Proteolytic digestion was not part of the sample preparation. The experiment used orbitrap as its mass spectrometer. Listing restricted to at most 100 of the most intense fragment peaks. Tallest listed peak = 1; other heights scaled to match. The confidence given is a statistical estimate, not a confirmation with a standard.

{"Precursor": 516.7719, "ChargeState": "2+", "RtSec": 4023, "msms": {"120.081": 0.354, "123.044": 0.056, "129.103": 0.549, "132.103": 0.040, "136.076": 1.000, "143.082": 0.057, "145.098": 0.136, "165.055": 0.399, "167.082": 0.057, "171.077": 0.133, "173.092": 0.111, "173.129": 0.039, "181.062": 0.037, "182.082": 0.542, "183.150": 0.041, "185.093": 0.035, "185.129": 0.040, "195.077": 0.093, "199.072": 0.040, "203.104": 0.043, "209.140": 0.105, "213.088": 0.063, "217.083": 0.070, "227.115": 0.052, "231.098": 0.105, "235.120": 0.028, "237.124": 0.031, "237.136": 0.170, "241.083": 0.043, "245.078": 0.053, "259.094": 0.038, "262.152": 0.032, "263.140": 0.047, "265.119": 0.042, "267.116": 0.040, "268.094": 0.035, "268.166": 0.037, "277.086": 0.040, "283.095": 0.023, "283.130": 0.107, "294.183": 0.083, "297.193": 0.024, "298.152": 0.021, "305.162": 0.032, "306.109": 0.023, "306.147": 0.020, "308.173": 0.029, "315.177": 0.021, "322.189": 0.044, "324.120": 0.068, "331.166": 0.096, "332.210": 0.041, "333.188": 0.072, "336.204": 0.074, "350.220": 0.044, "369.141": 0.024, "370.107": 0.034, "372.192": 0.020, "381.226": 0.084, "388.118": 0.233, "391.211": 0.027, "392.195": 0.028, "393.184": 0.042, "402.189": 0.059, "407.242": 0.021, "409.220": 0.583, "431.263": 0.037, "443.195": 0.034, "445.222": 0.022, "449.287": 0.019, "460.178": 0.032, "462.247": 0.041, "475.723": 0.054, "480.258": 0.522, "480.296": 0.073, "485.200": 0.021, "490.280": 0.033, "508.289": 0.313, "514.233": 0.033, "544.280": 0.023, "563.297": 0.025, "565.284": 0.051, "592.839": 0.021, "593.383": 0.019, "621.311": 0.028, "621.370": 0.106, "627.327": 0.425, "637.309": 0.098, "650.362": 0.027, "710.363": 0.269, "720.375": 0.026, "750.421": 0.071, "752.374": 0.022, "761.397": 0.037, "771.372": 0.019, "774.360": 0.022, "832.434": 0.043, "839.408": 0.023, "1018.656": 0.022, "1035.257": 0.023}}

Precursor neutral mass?
In daltons, 1031.529, from (m/z − 1.00728) × 2.

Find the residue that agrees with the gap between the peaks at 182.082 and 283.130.
The residue matching the gap of 101.048 is threonine (T), residue mass 101.048.

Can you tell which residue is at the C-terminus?
Tyrosine, i.e. Y.

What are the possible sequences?
TAVHVLETY
Confidence: 0.99

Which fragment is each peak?
136.076 [imm. Y], 409.220 [b4], 182.082 [y1], 508.289 [b5], 145.098 [a2], 173.092 [b2], 283.130 [y2], 621.370 [b6], 381.226 [a4], 336.204 [int VHV], 480.296 [a5], 750.421 [b7], 350.220 [int HVL], 265.119 [y2-H2O], 490.280 [b5-H2O], 308.173 [int AVH], 391.211 [b4-H2O], 407.242 [int AVHV], 372.192 [y6-H2O^2+], 449.287 [int VHVL]

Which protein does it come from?
F-box/LRR-repeat protein 4 (FBXL4, Q9UKA2), residues 138 to 146.